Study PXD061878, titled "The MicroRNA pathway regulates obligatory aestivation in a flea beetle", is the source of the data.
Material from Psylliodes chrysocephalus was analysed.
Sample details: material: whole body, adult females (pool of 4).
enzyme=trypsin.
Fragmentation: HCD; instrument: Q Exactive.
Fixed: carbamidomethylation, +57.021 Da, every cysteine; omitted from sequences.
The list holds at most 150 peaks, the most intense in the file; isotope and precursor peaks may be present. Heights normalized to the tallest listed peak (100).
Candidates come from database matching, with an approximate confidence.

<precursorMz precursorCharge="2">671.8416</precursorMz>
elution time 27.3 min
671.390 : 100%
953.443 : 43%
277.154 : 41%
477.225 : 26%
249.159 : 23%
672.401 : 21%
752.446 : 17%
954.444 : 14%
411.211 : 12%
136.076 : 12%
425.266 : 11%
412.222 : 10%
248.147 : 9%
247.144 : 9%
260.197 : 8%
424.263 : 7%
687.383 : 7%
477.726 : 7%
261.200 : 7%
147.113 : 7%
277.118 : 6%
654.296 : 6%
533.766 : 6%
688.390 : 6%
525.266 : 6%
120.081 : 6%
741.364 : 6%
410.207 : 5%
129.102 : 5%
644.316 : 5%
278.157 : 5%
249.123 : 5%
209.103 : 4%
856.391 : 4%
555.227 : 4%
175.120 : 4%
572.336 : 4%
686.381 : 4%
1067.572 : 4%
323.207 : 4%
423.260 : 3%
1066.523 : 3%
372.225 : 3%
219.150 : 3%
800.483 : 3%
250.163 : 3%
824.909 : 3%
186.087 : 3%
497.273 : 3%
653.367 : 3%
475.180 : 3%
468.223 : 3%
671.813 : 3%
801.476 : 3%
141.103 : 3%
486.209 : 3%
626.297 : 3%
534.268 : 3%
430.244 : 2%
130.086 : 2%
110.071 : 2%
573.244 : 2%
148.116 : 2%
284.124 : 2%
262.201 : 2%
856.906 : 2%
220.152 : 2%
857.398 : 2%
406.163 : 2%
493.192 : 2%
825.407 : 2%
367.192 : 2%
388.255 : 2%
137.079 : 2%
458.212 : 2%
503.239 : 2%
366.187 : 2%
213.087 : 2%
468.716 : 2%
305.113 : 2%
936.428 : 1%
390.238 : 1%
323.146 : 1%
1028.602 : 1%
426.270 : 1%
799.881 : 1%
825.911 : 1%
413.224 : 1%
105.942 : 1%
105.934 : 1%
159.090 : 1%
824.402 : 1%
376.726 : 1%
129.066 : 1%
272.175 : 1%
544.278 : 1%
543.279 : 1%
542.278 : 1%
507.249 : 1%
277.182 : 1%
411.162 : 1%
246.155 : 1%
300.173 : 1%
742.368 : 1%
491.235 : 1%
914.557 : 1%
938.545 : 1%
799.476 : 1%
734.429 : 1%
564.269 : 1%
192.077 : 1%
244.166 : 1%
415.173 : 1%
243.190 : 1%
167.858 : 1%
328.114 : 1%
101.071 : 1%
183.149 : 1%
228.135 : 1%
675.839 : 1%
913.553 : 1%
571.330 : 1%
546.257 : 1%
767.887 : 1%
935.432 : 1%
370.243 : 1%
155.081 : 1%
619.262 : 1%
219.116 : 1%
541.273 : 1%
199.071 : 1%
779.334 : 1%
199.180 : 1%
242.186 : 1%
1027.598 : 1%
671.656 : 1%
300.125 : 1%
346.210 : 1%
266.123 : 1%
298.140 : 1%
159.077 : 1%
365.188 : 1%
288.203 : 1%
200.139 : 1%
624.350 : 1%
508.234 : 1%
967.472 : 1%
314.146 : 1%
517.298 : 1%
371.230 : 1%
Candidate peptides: {"YLIPDSNDHIR": "99%"}
Modified residues: none
Chemical formula: C59H91N17O19
Theoretical neutral mass: 1341.6677 Da
Error: +0.7 ppm
Matched intensity: 36%
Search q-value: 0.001
Source protein: K Homology domain-containing protein (PSYICH_LOCUS14399, A0A9P0D9W0)
Assigned peaks: 110.071 (Imm-H), 136.076 (Imm-Y), 137.079 (Imm-Y iso1), 175.120 (y1), 213.087 (internal PD), 249.159 (a2), 250.163 (a2 iso1), 277.154 (b2), 278.157 (b2 iso1), 288.203 (y2), 372.225 (b3-H2O), 390.238 (b3), 425.266 (y3), 426.270 (y3 iso1), 468.223 (y8-H2O^2), 468.716 (y8-NH3^2), 477.225 (y8^2), 477.726 (y8^2 iso1), 533.766 (y9^2), 534.268 (y9^2 iso1), 741.364 (y6), 742.368 (y6 iso1), 856.391 (y7), 857.398 (y7 iso1), 935.432 (y8-H2O), 953.443 (y8), 954.444 (y8 iso1), 1066.523 (y9)